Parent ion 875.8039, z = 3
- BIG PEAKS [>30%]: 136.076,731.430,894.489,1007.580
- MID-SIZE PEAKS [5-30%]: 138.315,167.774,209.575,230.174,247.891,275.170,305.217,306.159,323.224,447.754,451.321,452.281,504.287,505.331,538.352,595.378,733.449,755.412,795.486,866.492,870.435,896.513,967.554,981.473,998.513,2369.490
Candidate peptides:
1. [+304.2071]-SLPEYLYSSGLLQDC[+57.0215]GSK[+304.2071] (confidence 99%)
Modified residues: a TMTpro tag on the N-terminus, carbamidomethylation on C15 and a TMTpro tag on K18
Molecular formula: C104[13C]14H187N23[15N]4O37S
Explained intensity: 68%
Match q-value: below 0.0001
Protein match: Acyl-coenzyme A thioesterase MBLAC2 (Mblac2, Q8BL86)
Stretches of unproven order: S1-L2, P3-E4, Y7-Q13
Ions assigned: imm. Y at 136.076 | whole tag at 305.217 | y1 at 451.321 | b2 at 505.331 | y2 at 538.352 | y3 at 595.378 | b4 at 731.430 | y4 at 755.412 | y5 at 870.435 | b5 at 894.489 | y6-NH3 at 981.473 | b6 at 1007.580

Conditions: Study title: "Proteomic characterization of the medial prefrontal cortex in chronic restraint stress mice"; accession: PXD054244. Organism: Mus musculus. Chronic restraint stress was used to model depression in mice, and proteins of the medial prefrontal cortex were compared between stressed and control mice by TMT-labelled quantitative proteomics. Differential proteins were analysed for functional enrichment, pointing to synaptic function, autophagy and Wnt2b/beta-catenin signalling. The sample: material: medial prefrontal cortex. Digestion: trypsin. The instrument was Orbitrap Fusion Lumos.